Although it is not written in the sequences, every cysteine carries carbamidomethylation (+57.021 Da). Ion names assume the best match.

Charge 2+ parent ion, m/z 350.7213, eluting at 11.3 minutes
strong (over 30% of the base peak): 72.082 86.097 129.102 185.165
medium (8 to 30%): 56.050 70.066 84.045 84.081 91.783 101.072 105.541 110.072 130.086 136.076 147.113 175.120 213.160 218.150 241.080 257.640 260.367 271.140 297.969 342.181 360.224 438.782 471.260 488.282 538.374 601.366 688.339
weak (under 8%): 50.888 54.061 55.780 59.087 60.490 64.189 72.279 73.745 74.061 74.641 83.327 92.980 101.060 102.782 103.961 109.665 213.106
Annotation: 147.113: y1 +K | 218.150: y2 +A | 360.224: y4 +AA | 488.282: y5 +Q | 601.366: y6 +L | 213.160: b2 +VL | 129.102: y1-H2O | 130.086: y1-NH3 | 471.260: y5-NH3 | 185.165: a2 | 271.140: int(QAA) | 72.082: imm V | 84.045: imm Q-NH3 | 84.081: imm K-NH3 | 86.097: imm L/I | 101.072: imm Q
Rank 1: VLQAAAK (confidence 0.99)
Elemental formula: C31H57N9O9; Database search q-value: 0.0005; Order not fixed by the main ion series: none

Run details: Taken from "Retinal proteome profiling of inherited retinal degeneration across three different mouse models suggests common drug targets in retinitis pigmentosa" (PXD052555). Material from Mus musculus was analysed. Retinal proteomes of inherited retinal degeneration mouse models were compared with age- and sex-matched wild-type mice to find shared disease pathways and possible drug targets in retinitis pigmentosa. This set holds the rd10 cohort reared in darkness to postnatal day 28, then moved to cyclic light and sampled at postnatal day 38, with 6 rd10 and 6 wild-type retinas analysed by data-dependent acquisition. The sample: material: retina; genotype: wild type; health: healthy; time: postnatal day 38; setting: dark rearing to postnatal day 28, then cyclic light rearing for 9 days; sex: male. Proteolytic enzyme: trypsin. MS/MS on Q Exactive, fragmentation by HCD.